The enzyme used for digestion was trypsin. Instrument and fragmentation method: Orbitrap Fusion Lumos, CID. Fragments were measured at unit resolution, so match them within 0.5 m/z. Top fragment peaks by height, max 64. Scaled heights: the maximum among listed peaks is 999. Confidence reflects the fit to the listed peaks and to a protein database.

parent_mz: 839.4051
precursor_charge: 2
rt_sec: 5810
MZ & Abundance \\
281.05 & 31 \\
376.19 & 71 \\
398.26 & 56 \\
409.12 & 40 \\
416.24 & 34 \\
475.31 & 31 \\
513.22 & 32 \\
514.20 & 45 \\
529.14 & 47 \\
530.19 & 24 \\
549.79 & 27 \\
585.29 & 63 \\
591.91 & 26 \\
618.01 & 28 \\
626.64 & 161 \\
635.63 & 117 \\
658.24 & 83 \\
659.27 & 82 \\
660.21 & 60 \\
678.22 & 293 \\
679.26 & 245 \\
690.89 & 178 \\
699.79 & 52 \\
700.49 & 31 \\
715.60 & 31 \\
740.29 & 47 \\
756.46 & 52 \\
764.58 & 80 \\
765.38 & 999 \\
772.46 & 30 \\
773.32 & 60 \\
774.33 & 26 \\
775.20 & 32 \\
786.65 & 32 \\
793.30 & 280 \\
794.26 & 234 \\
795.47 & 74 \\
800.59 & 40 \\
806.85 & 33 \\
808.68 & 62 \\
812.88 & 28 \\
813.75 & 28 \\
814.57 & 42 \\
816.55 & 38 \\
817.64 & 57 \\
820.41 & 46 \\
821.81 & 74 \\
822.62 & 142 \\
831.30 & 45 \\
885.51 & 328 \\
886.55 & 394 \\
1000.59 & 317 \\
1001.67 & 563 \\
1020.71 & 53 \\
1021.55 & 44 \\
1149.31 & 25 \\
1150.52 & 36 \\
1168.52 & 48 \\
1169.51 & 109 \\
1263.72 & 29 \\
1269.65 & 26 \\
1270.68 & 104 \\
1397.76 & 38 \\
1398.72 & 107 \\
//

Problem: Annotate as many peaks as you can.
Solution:
  281.05 y2 +MM
  409.12 y3 +Q
  678.22 y6 +PAT
  793.30 y7 +D
  416.24 b2 +[TMT6plex]-DA
  529.14 b3 +L
  658.24 b4 +E
  772.46 b5 +N
  885.51 b6 +I
  1000.59 b7 +D
  1168.52 b9 +PA
  1269.65 b10 +T
  1397.76 b11 +Q
  775.20 y7-H2O
  398.26 b2-H2O
  1150.52 b9-H2O

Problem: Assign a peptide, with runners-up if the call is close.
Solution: [TMT6plex]-DALENIDPATQMM (99%)

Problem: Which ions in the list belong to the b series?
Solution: b2, b3, b4, b5, b6, b7, b9, b10 and b11.